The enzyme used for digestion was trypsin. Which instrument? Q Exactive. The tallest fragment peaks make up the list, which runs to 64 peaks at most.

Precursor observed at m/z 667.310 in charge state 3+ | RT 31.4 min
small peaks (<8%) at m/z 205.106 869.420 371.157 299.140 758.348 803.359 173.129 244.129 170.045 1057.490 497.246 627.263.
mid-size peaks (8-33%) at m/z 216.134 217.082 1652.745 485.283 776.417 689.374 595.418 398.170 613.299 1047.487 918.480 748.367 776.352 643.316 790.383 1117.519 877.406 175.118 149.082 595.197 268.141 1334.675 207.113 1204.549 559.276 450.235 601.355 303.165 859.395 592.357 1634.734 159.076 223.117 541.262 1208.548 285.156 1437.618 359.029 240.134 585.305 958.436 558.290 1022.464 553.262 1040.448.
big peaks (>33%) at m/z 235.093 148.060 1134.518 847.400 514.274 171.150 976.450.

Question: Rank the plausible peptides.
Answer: SKSFYYTTTEKDSNLSE - confident

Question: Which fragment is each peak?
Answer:
  148.060 y1
  216.134 b2
  217.082 y2-H2O
  235.093 y2
  285.156 b3-H2O
  303.165 b3
  398.170 int(SFY)
  450.235 b4
  585.305 a5
  613.299 b5
  758.348 b6-H2O
  859.395 b7-H2O
  877.406 b7
  1022.464 y9
  1208.548 b10
  1634.734 b14-H2O
  1652.745 b14
Probably co-isolated: VVSAEGFEPNQR (2+, m/z 666.83): y1 175.118, y4 514.274, y5 643.316, y6 790.383, y7 847.400, y8 976.450, y9 1047.487, y10 1134.518